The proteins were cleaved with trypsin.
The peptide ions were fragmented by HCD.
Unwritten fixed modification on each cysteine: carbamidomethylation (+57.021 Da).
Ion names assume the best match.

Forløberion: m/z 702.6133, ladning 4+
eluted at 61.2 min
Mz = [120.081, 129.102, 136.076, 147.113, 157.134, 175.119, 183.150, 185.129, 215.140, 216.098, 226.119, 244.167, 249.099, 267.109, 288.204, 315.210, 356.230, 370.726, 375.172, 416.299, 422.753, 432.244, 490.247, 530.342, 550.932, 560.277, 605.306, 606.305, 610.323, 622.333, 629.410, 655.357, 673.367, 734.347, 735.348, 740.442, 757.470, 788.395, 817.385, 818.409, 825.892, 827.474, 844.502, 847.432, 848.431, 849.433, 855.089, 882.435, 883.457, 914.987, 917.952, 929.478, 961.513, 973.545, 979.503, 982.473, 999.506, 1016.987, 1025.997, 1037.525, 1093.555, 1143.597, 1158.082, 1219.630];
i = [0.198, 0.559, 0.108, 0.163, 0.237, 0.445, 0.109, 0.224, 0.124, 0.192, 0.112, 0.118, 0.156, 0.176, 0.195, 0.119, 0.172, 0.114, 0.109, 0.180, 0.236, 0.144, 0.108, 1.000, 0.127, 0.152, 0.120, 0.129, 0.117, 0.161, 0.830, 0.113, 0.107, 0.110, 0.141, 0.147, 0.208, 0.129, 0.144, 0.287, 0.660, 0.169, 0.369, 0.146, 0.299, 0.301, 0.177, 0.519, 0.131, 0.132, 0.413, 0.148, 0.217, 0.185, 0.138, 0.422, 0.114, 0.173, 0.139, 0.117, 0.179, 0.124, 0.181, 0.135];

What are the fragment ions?
| m/z | ion |
|---|---|
| 175.119 | y1 +R |
| 288.204 | y2 +L |
| 416.299 | y3 +K |
| 530.342 | y4 +N |
| 629.410 | y5 +V |
| 315.210 | y5^2+ |
| 757.470 | y6 +Q |
| 844.502 | y7 +S |
| 422.753 | y7^2+ |
| 973.545 | y8 +E |
| 914.987 | y16^2+ |
| 610.323 | y16^3+ |
| 1093.555 | y19^2+ +LDE |
| 1158.082 | y20^2+ +E |
| 356.230 | b3 +KVQ |
| 622.333 | b5 +HE |
| 490.247 | b8^2+ +LDE |
| 825.892 | b14^2+ |
| 550.932 | b14^3+ |
| 882.435 | b15^2+ +I |
| 917.952 | b16^2+ +A |
| 982.473 | b17^2+ +E |
| 1025.997 | b18^2+ +S |
| 740.442 | y6-17 |
| 370.726 | y6-17^2+ |
| 827.474 | y7-17 |
| 605.306 | b5-17 |
| 817.385 | b14-17^2+ |
| 1016.987 | b18-18^2+ |
| 157.134 | int(IA-28) |
| 185.129 | int(IA) |
| 216.098 | int(SQ) |
| 249.099 | int(HE-18) |
| 267.109 | int(HE) |

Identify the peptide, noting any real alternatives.
KVQHELDEAEERADIAESQVNKLR
Chance of being right: 0.99

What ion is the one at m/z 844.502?
mz=844.502; ion=y7; description=the last 7 residues (SQVNKLR), charge 1+